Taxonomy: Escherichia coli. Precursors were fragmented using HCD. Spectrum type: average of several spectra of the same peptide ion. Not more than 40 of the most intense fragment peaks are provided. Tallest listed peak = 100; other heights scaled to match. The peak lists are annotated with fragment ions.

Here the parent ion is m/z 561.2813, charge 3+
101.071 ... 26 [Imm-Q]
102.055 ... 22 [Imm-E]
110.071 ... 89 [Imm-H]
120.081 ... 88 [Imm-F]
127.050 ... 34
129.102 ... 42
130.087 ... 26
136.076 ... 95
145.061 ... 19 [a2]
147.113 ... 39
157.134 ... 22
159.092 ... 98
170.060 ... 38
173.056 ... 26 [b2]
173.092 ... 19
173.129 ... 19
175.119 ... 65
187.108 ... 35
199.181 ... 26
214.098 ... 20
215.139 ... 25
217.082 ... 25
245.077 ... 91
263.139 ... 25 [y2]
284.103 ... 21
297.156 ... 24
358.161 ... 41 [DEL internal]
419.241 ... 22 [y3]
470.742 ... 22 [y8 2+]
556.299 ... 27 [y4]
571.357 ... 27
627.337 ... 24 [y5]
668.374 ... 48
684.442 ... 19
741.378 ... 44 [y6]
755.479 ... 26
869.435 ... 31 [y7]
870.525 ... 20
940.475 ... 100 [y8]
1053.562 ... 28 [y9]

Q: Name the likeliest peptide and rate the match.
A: GDVDELIAQNAHRPF (confidence 99%)

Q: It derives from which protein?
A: Xaa-Pro aminopeptidase (pepP, P15034), residues 334 to 348.

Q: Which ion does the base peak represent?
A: m/z 940.475 = y8; the last 8 residues (AQNAHRPF), charge 1+.

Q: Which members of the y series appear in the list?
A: y2, y3, y4, y5, y6, y7, y8 and y9.

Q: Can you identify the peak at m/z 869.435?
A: At m/z 869.435 the ion is y7, which denotes the last 7 residues (QNAHRPF), charge 1+.